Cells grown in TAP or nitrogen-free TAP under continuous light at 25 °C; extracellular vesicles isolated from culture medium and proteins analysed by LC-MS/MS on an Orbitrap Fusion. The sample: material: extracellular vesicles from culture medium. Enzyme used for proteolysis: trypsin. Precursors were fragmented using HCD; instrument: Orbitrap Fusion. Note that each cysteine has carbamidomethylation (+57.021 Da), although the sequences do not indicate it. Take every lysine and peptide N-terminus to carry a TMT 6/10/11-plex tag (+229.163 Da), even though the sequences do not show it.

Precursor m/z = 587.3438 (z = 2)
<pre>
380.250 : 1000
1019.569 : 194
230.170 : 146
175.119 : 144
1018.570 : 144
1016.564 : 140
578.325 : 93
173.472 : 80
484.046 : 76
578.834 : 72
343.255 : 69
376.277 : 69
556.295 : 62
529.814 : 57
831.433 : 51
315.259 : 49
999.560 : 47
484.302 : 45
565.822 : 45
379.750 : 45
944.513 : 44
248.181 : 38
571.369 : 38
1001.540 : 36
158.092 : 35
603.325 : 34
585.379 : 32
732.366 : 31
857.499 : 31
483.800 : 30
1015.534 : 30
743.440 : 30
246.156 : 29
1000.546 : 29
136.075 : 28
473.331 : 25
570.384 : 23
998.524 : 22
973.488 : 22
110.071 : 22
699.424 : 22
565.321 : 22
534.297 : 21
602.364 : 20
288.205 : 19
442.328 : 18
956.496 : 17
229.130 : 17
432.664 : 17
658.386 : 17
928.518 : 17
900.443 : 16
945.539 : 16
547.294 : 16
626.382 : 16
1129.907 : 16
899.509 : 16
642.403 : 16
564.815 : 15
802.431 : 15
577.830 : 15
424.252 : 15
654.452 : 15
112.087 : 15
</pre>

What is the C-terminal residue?
Arginine (R).

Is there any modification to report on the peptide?
No reportable modification.

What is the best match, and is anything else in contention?
LVEATNAAR
Confidence in the match: 0.99

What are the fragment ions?
imm R-NH3 at 112.087, y(1)-NH3 at 158.092, y(1) at 175.119, y(2)-NH3 at 229.130, intact tag at 230.170, y(2) at 246.156, a(1) at 315.259, b(1) at 343.255, b(2) at 442.328, b(3) at 571.369, precursor-NH3^2+ at 578.834, y(6) at 603.325, b(4) at 642.403, y(7) at 732.366, b(5) at 743.440, y(8) at 831.433, b(6) at 857.499, b(7) at 928.518, b(8) at 999.560

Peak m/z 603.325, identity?
The peak at m/z 603.325 is the ion y(6), which here means the last 6 residues (ATNAAR), charge 1+.

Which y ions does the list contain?
y1, y2, y6, y7 and y8.

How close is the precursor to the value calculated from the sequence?
Error +1.2 ppm vs. calculated m/z 587.3431.